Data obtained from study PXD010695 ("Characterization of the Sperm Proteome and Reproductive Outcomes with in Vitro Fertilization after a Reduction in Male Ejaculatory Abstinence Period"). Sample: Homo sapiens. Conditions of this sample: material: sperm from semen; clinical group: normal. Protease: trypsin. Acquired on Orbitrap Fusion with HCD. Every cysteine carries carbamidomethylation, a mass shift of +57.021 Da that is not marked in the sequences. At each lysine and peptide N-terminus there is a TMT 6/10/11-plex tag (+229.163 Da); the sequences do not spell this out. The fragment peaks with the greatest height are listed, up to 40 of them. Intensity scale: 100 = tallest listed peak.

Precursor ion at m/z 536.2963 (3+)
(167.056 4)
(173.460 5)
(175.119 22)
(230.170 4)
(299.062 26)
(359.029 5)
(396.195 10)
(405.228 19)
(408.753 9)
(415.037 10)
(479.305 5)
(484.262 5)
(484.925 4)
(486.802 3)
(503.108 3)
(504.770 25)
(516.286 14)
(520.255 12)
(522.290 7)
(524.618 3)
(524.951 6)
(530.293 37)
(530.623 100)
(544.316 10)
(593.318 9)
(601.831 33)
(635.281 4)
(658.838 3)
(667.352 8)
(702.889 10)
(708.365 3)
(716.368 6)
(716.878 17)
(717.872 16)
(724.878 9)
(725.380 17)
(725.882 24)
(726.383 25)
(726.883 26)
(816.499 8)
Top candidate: NKDRDDMVR
Confidence in the match: firm, 99%
Could also be: none
PTMs: only the fixed ones; Theoretical neutral mass: 1605.8663 Da; Intensity explained: 55%; Backbone bonds with an ion: 6 of 8; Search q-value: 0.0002; Taxon: Homo sapiens; Residues whose order the peaks leave open: N1-D3
Peak labels: 175.119 y1; 405.228 y3; 520.255 y4; 635.281 y5; 396.195 y6 2+; 816.499 b3; 408.753 b3 2+; 486.802 b4 2+; 544.316 b5 2+; 601.831 b6 2+; 667.352 b7 2+; 716.878 b8 2+; 593.318 b6-NH3 2+; 658.838 b7-NH3 2+; 708.365 b8-NH3 2+; 530.293 prec-H2O 3+; 530.623 prec-NH3 3+; 230.170 cleaved tag